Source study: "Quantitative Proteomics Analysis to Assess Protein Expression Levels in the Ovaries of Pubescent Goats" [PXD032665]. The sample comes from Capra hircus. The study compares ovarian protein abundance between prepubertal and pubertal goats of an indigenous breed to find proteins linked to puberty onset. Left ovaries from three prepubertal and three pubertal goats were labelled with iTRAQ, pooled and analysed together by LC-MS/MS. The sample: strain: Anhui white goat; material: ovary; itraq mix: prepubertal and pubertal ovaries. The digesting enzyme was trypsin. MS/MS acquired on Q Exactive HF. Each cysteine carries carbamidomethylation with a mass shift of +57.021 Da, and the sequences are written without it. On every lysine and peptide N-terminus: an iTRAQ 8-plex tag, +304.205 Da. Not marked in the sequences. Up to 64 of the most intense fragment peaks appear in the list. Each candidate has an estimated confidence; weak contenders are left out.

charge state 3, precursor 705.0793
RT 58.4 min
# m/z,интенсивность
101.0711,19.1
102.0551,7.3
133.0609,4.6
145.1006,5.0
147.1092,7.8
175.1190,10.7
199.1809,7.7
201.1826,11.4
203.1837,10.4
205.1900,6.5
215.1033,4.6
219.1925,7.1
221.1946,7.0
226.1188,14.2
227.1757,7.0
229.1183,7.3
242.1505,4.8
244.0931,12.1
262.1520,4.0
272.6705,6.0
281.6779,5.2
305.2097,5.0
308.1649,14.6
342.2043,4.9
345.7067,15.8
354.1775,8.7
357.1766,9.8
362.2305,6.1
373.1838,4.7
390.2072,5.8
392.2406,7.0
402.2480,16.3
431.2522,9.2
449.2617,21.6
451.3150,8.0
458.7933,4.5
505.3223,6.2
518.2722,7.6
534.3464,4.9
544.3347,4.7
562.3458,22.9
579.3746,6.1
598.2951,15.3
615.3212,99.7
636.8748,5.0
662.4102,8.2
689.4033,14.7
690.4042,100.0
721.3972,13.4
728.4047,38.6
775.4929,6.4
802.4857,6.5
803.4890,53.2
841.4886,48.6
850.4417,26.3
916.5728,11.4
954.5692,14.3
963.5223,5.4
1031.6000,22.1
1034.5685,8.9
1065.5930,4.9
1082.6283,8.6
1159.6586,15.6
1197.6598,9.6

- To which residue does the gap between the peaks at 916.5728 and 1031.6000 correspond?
  The gap amounts to 115.0272; the matching residue is aspartate (D) at residue mass 115.0269.

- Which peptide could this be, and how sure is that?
  GSLQILDQLLLPQQSR
Estimated confidence: 99%
Lower-ranked matches: -

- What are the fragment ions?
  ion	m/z
immonium Q	101.0711
y1	175.1190
int IL-CO	199.1809
int PQ	226.1188
int IL	227.1757
int LD	229.1183
int LQ	242.1505
int DQ	244.0931
y2	262.1520
intact tag	305.2097
y5++	308.1649
int PQQ	354.1775
int LDQ	357.1766
b1	362.2305
y3-NH3	373.1838
y3	390.2072
b2-H2O	431.2522
b2	449.2617
y4	518.2722
a3	534.3464
b3-H2O	544.3347
b3	562.3458
y5-NH3	598.2951
y5	615.3212
a4	662.4102
b4	690.4042
y6	728.4047
a5	775.4929
b5	803.4890
y7	841.4886
b6	916.5728
y8	954.5692
b7	1031.6000
y9-NH3	1065.5930
y9	1082.6283
b8	1159.6586
y10	1197.6598
Likely co-fragmented peptide: SLTDELALVDVLEDKLK, charge 4, m/z 704.17; its peaks: y1 451.3150, b4 721.3972, b5 850.4417, b6 963.5223, b7 1034.5685